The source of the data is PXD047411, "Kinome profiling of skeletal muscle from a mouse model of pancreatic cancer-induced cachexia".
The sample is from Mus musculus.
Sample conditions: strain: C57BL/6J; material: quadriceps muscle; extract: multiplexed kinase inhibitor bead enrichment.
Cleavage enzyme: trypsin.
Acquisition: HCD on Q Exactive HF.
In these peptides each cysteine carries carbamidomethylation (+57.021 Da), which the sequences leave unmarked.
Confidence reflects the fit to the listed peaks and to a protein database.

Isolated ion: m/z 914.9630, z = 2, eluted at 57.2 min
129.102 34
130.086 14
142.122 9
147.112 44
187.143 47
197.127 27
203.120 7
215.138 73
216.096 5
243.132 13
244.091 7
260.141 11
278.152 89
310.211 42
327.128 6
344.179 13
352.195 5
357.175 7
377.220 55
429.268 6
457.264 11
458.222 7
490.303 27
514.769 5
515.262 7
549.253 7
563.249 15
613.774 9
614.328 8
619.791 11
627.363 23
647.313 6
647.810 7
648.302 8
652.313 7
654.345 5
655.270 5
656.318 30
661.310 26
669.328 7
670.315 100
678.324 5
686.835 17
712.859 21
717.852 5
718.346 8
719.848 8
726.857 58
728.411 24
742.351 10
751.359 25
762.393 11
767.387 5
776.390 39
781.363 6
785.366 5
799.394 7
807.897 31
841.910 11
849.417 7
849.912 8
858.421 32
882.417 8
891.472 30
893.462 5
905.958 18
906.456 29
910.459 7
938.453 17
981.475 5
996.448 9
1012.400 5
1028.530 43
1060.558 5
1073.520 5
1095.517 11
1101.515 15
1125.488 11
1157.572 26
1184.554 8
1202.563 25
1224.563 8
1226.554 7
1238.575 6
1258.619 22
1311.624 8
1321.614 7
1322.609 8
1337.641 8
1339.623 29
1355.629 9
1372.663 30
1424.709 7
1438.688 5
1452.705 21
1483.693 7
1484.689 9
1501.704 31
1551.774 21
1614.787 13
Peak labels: y1 at 147.112 | y2 at 278.152 | y3 at 377.220 | y4 at 490.303 | y5 at 627.363 | y6 at 728.411 | y7 at 891.472 | y8 at 1028.530 | y8++ at 514.769 | y9 at 1157.572 | y10 at 1258.619 | y11 at 1372.663 | y11++ at 686.835 | y12 at 1501.704 | y12++ at 751.359 | y13 at 1614.787 | y13++ at 807.897 | y14++ at 858.421 | b2 at 215.138 | b4 at 457.264 | b8 at 938.453 | b9 at 1101.515 | b10 at 1202.563 | b11 at 1339.623 | b11++ at 670.315 | b12 at 1452.705 | b12++ at 726.857 | b13 at 1551.774 | b13++ at 776.390 | b14++ at 841.910 | y1-H2O at 129.102 | y1-NH3 at 130.086 | y2-H2O at 260.141 | y11-NH3 at 1355.629 | y11-NH3++ at 678.324 | y12-H2O at 1483.693 | y12-NH3 at 1484.689 | y12-H2O++ at 742.351 | y14-H2O++ at 849.417 | y14-NH3++ at 849.912 | b2-H2O at 197.127 | b3-H2O at 310.211 | b6-H2O at 654.345 | b10-H2O at 1184.554 | b11-H2O at 1321.614 | b11-H2O++ at 661.310 | b12-H2O++ at 717.852 | b12-NH3++ at 718.346 | b13-H2O++ at 767.387 | a2 at 187.143 | a4 at 429.268 | a8 at 910.459 | a9 at 1073.520 | a11 at 1311.624 | a12 at 1424.709 | p-H2O++ at 905.958 | p-NH3++ at 906.456 | internal NT at 216.096 | internal IE at 243.132 | internal EN at 244.091 | internal TIE at 344.179 | internal THL at 352.195 | internal IEN at 357.175 | internal TIEN at 458.222 | internal YTHL at 515.262 | b11-H2O iso1 at 1322.609
Best match: ITIENTEHYTHLVMK - confident, 99%
Mods: none
Elemental formula: C81H129N21O25S
Precursor error: -4.1 ppm
Matched intensity: 83%
Protein match: Titin (Ttn, A2ASS6)
Residues: 32464-32478
Observed mass: 1827.911 Da
Order taken from the database: none